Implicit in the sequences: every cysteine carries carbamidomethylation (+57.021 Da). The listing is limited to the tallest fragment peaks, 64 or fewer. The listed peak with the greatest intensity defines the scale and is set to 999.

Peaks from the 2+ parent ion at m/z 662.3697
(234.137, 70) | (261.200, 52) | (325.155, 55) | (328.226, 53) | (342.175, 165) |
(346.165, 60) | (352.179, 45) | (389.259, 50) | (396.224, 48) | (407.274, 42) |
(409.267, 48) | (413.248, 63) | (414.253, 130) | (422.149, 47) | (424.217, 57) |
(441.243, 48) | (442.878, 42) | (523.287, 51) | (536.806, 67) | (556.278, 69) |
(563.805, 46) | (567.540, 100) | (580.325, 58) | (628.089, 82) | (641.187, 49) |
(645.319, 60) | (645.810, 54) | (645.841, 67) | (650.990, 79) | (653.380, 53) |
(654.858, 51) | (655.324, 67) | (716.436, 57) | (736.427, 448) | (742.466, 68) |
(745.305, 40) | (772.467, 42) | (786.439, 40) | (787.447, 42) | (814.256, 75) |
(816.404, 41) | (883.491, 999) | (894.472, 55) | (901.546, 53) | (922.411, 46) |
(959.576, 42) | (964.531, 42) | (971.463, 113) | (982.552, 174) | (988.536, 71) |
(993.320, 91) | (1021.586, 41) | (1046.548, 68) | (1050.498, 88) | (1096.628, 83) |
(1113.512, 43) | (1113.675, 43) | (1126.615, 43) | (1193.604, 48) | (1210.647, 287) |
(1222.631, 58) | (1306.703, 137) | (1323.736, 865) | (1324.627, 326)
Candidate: INNVFK[+86.0368]DFLK (0.35)
Peak labels:
- 325.155: b3-NH3
- 342.175: b3
- 413.248: a4
- 424.217: b4-NH3
- 441.243: b4
- 736.427: y5
- 883.491: y6
- 964.531: y7-H2O
- 982.552: y7
- 1046.548: b8-H2O
- 1193.604: y9-NH3
- 1210.647: y9

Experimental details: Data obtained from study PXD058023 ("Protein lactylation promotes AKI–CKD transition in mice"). Species of origin: Mus musculus. Sample conditions: material: kidney. Protein cleavage by trypsin. What were the spectra measured on? timsTOF Pro. Fragments with a clear isotope pattern were recalculated as singly charged ions.